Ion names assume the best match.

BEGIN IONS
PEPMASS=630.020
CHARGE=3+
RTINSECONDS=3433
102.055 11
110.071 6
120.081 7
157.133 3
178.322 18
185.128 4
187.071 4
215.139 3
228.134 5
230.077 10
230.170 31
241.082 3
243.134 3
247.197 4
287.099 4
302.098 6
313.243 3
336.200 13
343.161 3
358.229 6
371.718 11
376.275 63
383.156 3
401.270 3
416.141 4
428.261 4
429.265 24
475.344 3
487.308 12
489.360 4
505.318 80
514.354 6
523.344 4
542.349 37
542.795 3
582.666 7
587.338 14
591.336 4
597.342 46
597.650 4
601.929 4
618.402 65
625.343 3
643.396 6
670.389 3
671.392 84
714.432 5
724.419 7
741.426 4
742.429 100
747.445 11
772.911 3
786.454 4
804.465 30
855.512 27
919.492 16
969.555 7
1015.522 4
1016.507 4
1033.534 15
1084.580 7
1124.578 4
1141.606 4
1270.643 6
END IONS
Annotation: b6 at 742.429, b5 at 671.392, y2 at 505.318, y3 at 618.402, y1 at 376.275, b4 at 542.349, intact tag at 230.170, y5 at 804.465, b7 at 855.512, b3 at 429.265, y6 at 919.492, y7 at 1033.534, y2-H2O at 487.308, Imm-E at 102.055, y4 at 747.445, ND internal at 230.077, b6-H2O at 724.419, b9 at 1084.580, b8 at 969.555, a4 at 514.354, b11 at 1270.643, a5 at 643.396, DGE internal at 302.098, b2 at 358.229, a6 at 714.432, LN internal at 228.134, b10-NH3 at 1124.578, y5-H2O at 786.454, NDG internal at 287.099, b10 at 1141.606, y7-H2O at 1015.522, y7-NH3 at 1016.507, NDGE internal at 416.141, AI internal at 185.128, GE internal at 187.071, AI-CO internal at 157.133, LND internal at 343.161, a3 at 401.270, IE-CO internal at 215.139, IE internal at 243.134
Sequence: (tmt)-GAAIEALNDGELQ(deam)K(tmt)
Confidence: 99%
PTMs: a TMT 6/10/11-plex tag on the N-terminus, deamidation on Q13 and a TMT 6/10/11-plex tag on K14
Explained intensity: 80%
Bond coverage: 12 of 13
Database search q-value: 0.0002
Protein's organism: Mus musculus
Neutral mass: 1887.038 Da
Order taken from the database: G1-A2

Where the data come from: This one is from Mus musculus. Conditions of this sample: strain: C57BL/6J; material: quadriceps muscle; extract: TiO2 phosphopeptide enrichment (acetyl-lysine flow-through); sex: female; mixed groups: young, aged, aged + Corylin, pooled reference. The proteins had been digested by trypsin. Data acquired on Orbitrap Fusion Lumos.